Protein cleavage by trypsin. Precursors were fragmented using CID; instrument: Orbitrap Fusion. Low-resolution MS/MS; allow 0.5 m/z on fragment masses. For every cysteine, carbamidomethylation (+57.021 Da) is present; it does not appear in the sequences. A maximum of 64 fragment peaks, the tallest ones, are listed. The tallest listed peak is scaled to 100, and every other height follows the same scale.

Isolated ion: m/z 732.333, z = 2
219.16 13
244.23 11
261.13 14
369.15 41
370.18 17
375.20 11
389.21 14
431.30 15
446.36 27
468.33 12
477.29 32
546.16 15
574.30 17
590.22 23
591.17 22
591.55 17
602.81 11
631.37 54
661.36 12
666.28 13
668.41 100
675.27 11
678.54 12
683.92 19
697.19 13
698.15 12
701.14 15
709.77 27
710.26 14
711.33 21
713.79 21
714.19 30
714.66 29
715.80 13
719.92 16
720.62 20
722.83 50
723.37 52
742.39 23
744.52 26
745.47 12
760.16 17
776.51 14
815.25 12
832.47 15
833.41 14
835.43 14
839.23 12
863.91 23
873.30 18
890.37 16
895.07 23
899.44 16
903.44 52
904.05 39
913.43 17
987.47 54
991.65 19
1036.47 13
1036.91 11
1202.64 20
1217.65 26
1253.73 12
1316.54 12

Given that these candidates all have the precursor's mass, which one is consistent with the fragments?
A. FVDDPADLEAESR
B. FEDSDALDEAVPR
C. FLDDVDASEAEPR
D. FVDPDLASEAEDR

Answer: A

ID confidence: 0.99
Peak identities:
y9+	987.47
precursor-H2O++	723.37
b4+	477.29
y11+	1217.65
b7-H2O+	742.39
b11+	1202.64
y5+	591.55
b5+	574.30
y8+	890.37
a2+	219.16
y12+	1316.54
y2-H2O+	244.23